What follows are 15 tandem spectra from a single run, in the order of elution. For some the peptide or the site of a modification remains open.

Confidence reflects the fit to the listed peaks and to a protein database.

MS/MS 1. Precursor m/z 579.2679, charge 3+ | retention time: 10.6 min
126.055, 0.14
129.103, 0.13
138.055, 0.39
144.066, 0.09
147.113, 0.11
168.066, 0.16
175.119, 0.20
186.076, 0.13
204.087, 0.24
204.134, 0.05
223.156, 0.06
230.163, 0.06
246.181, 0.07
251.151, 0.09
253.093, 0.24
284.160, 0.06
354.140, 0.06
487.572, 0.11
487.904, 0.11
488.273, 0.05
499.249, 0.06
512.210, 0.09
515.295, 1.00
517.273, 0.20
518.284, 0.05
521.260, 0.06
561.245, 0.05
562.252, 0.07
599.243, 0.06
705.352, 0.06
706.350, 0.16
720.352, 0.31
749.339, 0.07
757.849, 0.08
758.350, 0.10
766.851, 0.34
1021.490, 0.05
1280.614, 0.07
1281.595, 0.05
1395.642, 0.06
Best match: not identified

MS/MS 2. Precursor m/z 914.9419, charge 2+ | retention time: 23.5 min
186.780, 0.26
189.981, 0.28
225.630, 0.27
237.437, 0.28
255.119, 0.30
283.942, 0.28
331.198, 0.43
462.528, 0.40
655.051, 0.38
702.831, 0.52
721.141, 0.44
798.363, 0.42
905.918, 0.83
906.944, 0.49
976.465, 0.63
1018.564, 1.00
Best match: no peptide assigned

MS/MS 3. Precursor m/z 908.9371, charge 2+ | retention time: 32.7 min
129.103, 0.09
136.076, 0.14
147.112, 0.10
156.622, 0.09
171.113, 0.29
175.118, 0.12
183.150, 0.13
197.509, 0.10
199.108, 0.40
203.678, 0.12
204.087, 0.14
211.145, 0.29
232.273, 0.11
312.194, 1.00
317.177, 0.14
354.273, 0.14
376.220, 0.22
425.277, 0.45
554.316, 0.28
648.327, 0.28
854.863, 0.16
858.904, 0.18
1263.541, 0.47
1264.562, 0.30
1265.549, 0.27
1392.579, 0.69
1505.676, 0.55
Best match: TPIIEEEQNN(+0.98)SANTQK, probability 45%; alternatively TPIIEEEQN(+0.98)NSANTQK, probability 20%; alternatively TPIIEEEQ(+0.98)NNSANTQK, probability 15%; alternatively TPIIEEEQNNSAN(+0.98)TQK, probability 5%
These differ only in where the modification sits.
Taxon: Mus musculus
Peak assignments for the first candidate:
* 312.194 = b3
* 1392.579 = y12
* 1505.676 = y13
* 1263.541 = y11
* 425.277 = b4
* 199.108 = b2
* 171.113 = a2
* 211.145 = int. PI
* 648.327 = y6
* 554.316 = b5
* 376.220 = y3
* 183.150 = int. PI-CO
* 147.112 = y1
* 129.103 = y1-H2O

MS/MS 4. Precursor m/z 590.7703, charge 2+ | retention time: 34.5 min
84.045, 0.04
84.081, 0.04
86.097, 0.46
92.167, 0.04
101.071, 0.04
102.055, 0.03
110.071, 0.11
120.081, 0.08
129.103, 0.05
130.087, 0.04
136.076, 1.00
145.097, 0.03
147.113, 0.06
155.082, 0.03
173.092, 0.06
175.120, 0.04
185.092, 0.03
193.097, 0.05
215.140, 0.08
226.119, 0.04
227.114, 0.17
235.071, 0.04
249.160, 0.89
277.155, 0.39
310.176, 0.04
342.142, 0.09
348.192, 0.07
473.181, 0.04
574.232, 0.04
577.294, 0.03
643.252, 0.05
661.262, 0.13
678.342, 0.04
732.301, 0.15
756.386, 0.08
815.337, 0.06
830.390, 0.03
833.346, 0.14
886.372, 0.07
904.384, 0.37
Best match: YLATASTMDHA, probability 99%
Taxon: Mus musculus
Peak assignments:
* 136.076 = imm. Y
* 249.160 = a2
* 86.097 = imm. L/I
* 277.155 = b2
* 904.384 = y9
* 227.114 = y2
* 732.301 = y7
* 833.346 = y8
* 661.262 = y6
* 110.071 = imm. H
* 342.142 = y3
* 348.192 = b3
* 886.372 = y9-H2O
* 815.337 = y8-H2O
* 173.092 = int. AT
* 643.252 = y6-H2O
* 574.232 = y5
* 473.181 = y4
* 145.097 = int. AT-CO
* 155.082 = int. AT-H2O

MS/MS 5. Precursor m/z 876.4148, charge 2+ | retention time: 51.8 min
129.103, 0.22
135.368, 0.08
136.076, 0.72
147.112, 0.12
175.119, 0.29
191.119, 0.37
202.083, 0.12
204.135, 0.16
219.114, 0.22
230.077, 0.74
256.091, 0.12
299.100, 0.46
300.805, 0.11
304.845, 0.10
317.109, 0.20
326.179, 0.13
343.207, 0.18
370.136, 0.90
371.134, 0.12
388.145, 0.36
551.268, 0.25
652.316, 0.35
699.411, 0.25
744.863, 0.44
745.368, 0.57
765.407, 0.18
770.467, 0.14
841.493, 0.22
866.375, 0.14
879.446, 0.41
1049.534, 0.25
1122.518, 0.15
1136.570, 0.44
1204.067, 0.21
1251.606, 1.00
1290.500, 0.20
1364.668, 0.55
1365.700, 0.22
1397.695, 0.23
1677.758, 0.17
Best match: N(+0.98)NSAIDSGINLTTDTSK, probability 60%; alternatively NN(+0.98)SAIDSGINLTTDTSK, probability 40%
These differ only in where the modification sits.
Taxon: Mus musculus
Peak assignments for the first candidate:
* 1251.606 = y12
* 370.136 = b4-H2O
* 230.077 = b2
* 299.100 = b3-H2O
* 1136.570 = y11
* 879.446 = y8
* 388.145 = b4
* 652.316 = y6
* 1049.534 = y10
* 551.268 = y5
* 129.103 = y1-H2O
* 317.109 = b3
* 765.407 = y7
* 147.112 = y1
* 202.083 = a2

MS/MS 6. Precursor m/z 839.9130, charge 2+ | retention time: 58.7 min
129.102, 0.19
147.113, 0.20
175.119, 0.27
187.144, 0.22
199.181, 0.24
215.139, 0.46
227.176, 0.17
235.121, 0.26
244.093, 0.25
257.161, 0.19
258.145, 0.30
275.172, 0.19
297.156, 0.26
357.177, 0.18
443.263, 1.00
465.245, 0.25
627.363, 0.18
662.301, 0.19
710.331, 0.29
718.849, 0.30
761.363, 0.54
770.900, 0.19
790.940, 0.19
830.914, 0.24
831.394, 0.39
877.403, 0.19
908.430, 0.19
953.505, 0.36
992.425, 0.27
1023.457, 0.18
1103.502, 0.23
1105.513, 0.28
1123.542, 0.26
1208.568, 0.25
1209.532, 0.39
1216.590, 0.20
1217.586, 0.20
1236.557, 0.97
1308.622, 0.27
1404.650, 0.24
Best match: LEQGQAIDDLMPAQK with a sodium ion in place of a proton (+21.982 Da); the site is not settled, probability 90%
Taxon: Mus musculus
Peak assignments:
* 443.263 = y4
* 1236.557 = b11
* 215.139 = a2
* 831.394 = prec-NH3²⁺
* 718.849 = y13²⁺
* 258.145 = y2-NH3
* 710.331 = y13-NH3²⁺
* 1105.513 = b10
* 1308.622 = y12
* 992.425 = b9
* 1123.542 = y10
* 297.156 = int. PAQ
* 1208.568 = a11
* 830.914 = prec-H2O²⁺
* 1404.650 = b13
* 147.113 = y1
* 275.172 = y2
* 257.161 = y2-H2O
* 129.102 = y1-H2O
* 877.403 = b8

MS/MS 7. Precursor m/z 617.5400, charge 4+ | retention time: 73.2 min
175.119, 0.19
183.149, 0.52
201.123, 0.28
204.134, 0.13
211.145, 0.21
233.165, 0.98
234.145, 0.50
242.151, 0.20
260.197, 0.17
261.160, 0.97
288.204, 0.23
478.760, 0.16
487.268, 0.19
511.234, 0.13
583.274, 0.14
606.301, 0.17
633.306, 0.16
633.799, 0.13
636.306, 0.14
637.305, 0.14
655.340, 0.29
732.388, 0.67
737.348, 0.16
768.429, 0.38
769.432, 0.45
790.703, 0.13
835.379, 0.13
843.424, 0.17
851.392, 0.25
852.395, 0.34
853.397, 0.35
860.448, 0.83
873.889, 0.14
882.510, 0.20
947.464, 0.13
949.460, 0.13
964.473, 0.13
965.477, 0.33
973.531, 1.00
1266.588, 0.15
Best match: PIMELHPEDTLQMDSHMLDSK, probability 45%; alternatively another sequence or form, probability 55%
Peak assignments:
* 183.149 = a2
* 234.145 = y2
* 211.145 = b2
* 873.889 = y15²⁺
* 790.703 = y20³⁺
* 947.464 = b8

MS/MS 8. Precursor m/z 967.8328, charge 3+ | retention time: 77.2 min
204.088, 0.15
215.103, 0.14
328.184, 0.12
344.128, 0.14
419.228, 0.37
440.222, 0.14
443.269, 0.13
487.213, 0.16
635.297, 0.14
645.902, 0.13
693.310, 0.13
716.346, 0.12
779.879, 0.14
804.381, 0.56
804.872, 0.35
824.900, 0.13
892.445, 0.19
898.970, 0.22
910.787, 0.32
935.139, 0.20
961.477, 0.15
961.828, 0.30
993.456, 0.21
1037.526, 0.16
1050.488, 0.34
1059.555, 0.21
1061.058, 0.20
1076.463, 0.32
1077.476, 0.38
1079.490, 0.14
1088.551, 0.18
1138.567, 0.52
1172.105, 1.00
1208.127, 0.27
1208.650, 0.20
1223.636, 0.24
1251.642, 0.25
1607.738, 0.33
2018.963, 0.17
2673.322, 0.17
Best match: VANDSAPEHALRPGFLSTFALATDQGSK selected as M+1, probability 25%; alternatively another sequence or form, probability 75%
Peak assignments:
* 1172.105 = y22²⁺
* 1138.567 = y11
* 419.228 = y4
* 910.787 = y26³⁺
* 487.213 = b5
* 1037.526 = y10
* 961.477 = prec-H2O³⁺
* 635.297 = y6

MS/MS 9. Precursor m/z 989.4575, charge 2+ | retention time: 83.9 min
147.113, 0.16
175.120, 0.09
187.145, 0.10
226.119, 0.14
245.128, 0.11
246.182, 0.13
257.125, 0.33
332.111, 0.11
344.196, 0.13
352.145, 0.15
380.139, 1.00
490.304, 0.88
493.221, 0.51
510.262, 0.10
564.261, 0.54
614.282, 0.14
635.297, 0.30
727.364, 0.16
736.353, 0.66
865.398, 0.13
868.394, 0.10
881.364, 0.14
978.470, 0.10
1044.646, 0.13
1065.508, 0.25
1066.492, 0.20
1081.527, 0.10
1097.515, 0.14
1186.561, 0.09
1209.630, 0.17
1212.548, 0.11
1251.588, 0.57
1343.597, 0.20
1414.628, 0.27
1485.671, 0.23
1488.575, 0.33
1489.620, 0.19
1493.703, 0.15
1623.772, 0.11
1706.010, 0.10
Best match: C(+39.99)VHLAAMDANGYSDPFVK, probability 70%; alternatively another sequence or form, probability 30%
Peak assignments:
* 380.139 = b3
* 490.304 = y4
* 564.261 = b5
* 493.221 = b4
* 1488.575 = b14
* 635.297 = b6
* 1414.628 = y13
* 1485.671 = y14
* 1343.597 = y12
* 147.113 = y1
* 352.145 = a3
* 881.364 = b8
* 1097.515 = y10
* 344.196 = int. PFV
* 246.182 = y2
* 245.128 = int. PF
* 1212.548 = y11

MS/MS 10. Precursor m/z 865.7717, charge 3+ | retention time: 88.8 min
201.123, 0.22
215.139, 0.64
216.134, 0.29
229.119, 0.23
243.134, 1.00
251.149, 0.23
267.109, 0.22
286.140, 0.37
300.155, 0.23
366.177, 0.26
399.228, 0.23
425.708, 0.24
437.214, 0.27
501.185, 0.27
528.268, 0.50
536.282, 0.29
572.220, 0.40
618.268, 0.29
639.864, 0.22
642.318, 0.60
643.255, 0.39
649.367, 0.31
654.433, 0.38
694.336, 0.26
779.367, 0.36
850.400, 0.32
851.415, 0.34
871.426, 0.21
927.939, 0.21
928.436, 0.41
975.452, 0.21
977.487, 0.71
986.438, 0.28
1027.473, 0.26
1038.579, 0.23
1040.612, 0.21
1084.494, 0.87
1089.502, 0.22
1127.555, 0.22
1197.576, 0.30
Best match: LEVDAIVNAAN(+0.98)SSLLGGGGVDGC(+57.02)IHR, probability 50%; alternatively LEVDAIVNAANSSLLGGGGVDGC(+57.02)IHR selected as M+1, probability 20%; alternatively LEVDAIVN(+0.98)AANSSLLGGGGVDGC(+57.02)IHR, probability 10%; alternatively another sequence or form, probability 20%
Peak assignments for the first candidate:
* 243.134 = b2
* 1084.494 = y11
* 215.139 = a2
* 642.318 = y5
* 528.268 = b5
* 928.436 = y19²⁺
* 286.140 = int. VDA
* 1197.576 = y12
* 1027.473 = y10
* 300.155 = int. DAI
* 1127.555 = y23²⁺
* 871.426 = y18²⁺

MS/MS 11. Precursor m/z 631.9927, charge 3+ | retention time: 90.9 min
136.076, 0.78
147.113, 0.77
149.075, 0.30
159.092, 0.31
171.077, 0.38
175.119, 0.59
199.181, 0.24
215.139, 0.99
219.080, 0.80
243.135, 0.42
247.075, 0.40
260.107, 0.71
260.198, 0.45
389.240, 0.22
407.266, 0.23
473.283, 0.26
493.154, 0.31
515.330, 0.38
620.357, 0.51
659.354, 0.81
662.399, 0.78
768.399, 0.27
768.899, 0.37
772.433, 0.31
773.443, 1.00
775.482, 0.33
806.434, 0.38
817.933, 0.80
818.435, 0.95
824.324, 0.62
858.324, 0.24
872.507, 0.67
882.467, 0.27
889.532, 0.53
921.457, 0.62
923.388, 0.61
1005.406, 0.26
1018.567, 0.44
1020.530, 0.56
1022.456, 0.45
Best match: MQVNAEEVVVGDLVEIK + a sodium ion in place of a proton (+21.982 Da) (site open), probability 90%
Taxon: Mus musculus
Peak assignments:
* 773.443 = y7
* 818.435 = y15²⁺ M+1
* 817.933 = y15²⁺
* 147.113 = y1
* 260.107 = b2
* 872.507 = y8
* 824.324 = b7
* 923.388 = b8
* 260.198 = y2
* 1022.456 = b9
* 768.899 = y14²⁺ M+1
* 768.399 = y14²⁺
* 389.240 = y3

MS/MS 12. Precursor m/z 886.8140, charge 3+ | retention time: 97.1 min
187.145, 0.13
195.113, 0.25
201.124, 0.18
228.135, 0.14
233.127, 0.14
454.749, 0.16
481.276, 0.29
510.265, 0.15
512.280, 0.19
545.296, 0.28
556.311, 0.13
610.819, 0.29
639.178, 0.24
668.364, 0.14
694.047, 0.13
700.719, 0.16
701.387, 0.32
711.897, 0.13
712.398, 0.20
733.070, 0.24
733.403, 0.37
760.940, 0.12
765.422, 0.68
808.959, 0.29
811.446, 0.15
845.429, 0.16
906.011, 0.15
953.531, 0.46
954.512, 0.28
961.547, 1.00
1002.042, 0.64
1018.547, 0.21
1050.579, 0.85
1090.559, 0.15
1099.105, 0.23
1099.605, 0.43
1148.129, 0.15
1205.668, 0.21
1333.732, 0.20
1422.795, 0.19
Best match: SLYPPPPPPQHLQMLPLQLSTFR selected as M+1, probability 70%; alternatively another sequence or form, probability 30%
Peak assignments:
* 961.547 = y8
* 1050.579 = y18²⁺
* 765.422 = y20³⁺
* 1002.042 = y17²⁺
* 953.531 = y16²⁺
* 1099.605 = y19²⁺ M+1
* 733.403 = y6-H2O
* 481.276 = y8²⁺
* 195.113 = int. PP
* 1099.105 = y19²⁺
* 1205.668 = y10
* 1333.732 = y11
* 201.124 = b2
* 510.265 = y4

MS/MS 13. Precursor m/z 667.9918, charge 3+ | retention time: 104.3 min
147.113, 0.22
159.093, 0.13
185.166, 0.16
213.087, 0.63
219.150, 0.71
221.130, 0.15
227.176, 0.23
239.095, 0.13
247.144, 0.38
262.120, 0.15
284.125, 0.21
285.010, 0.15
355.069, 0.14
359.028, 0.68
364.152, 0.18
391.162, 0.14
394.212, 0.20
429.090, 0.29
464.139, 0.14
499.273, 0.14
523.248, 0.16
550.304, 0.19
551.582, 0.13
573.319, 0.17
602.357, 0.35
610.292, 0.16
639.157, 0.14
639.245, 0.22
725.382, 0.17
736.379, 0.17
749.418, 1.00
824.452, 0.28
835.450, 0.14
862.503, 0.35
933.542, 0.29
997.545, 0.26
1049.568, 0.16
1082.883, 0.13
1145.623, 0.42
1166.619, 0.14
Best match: VFFTDSC(+57.02)PDALFNELVK, probability 99%
Taxon: Mus musculus
Peak assignments:
* 749.418 = y6
* 219.150 = a2
* 213.087 = int. PD
* 1145.623 = y10
* 247.144 = b2
* 862.503 = y7
* 602.357 = y5
* 933.542 = y8
* 147.113 = y1
* 284.125 = int. PDA
* 394.212 = b3
* 364.152 = int. FTD
* 573.319 = y10²⁺
* 610.292 = b5
* 262.120 = int. FN
* 391.162 = int. FNE

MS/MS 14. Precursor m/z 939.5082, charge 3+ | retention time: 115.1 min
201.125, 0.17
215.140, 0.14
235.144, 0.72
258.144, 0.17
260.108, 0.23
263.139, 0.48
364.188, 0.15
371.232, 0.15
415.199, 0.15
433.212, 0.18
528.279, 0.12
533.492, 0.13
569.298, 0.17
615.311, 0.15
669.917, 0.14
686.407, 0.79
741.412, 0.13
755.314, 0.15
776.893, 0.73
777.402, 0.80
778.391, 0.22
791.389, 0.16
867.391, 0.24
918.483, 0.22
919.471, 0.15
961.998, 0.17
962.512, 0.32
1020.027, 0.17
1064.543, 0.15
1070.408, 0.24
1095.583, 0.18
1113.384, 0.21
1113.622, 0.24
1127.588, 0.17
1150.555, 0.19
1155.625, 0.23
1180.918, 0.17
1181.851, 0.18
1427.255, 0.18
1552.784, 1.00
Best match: YVTSLSELSGLIPMDC(+57.02)IHIPESIIK selected as M+1, probability 90%
Taxon: Mus musculus
Peak assignments:
* 1552.784 = y13
* 777.402 = y13²⁺ M+1
* 686.407 = y6
* 776.893 = y13²⁺
* 235.144 = a2
* 263.139 = b2
* 918.483 = y16²⁺
* 433.212 = b4-H2O
* 201.125 = int. VT
* 258.144 = int. LSG
* 961.998 = y17²⁺
* 364.188 = b3

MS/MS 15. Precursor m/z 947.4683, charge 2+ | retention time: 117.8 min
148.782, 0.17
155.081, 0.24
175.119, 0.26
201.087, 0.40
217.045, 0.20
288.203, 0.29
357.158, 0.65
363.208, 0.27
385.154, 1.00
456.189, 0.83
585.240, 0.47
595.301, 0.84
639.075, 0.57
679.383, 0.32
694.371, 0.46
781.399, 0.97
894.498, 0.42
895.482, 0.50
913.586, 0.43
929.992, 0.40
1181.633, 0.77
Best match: C(+39.99)GAIAEQSSLLSVFC(+57.02)LR, probability 70%; alternatively another sequence or form, probability 30%
Peak assignments:
* 385.154 = b4
* 781.399 = y6
* 595.301 = y4
* 456.189 = b5
* 1181.633 = y10
* 357.158 = a4
* 585.240 = b6
* 694.371 = y5
* 894.498 = y7
* 201.087 = int. AE
* 288.203 = y2
* 175.119 = y1

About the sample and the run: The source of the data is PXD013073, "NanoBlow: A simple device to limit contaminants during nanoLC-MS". Source species: Mus musculus. Conditions of this sample: material: brain tryptic digest; dose: 100 ng peptide injected. Protease used: trypsin. Acquisition: HCD on Q Exactive.